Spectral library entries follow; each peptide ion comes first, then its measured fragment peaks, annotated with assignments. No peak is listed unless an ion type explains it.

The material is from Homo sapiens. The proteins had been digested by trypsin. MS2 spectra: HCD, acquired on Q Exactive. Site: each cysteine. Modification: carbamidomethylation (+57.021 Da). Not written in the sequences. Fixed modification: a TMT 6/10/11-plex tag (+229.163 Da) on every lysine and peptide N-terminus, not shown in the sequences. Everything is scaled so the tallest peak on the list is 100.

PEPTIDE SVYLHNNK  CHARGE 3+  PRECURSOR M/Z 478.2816
110.072:100% "immonium H"
136.076:15% "immonium Y"
230.170:60% "tag ion"
252.109:4% "internal HN"
289.207:4% "a1"
317.202:14% "b1"
371.214:3% "y4²⁺"
376.275:16% "y1"
388.275:8% "a2"
398.259:2% "b2-H2O"
416.270:26% "b2"
473.291:2% "y2-NH3"
490.318:8% "y2"
551.339:9% "a3"
579.333:33% "b3"
587.335:5% "y3-NH3"
604.362:14% "y3"
664.423:5% "a4"
692.417:15% "b4"
741.420:2% "y4"
Estimated confidence: secure, 99%

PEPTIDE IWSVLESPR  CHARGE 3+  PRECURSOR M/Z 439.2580
102.055:13% "immonium E"
112.087:13% "immonium R-NH3"
158.092:23% "y1-NH3"
159.091:11% "immonium W"
175.119:71% "y1"
215.139:21% "internal LE-CO"
230.170:83% "tag ion"
243.134:15% "internal LE"
255.145:85% "y2-NH3"
272.171:31% "y2"
315.259:53% "a1"
341.193:7% "y3-H2O"
342.177:16% "y3-NH3"
343.254:100% "b1"
359.203:81% "y3"
470.235:26% "y4-H2O"
488.246:86% "y4"
501.338:9% "a2"
529.333:54% "b2"
588.370:23% "a3"
598.354:74% "b3-H2O"
601.330:70% "y5"
616.365:95% "b3"
687.438:11% "a4"
697.422:10% "b4-H2O"
715.433:16% "b4"
Estimated confidence: secure, 99%

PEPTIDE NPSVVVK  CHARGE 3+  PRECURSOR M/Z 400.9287
171.149:18% "internal VV-CO"
199.144:3% "internal VV"
230.170:55% "tag ion"
316.218:10% "a1"
344.213:90% "b1"
376.275:100% "y1"
441.265:9% "b2"
475.344:74% "y2"
500.303:15% "a3"
510.287:35% "b3-H2O"
528.298:56% "b3"
574.412:27% "y3"
599.371:21% "a4"
609.355:9% "b4-H2O"
627.366:32% "b4"
673.480:3% "y4"
726.432:4% "b5"
Estimated confidence: secure, 99%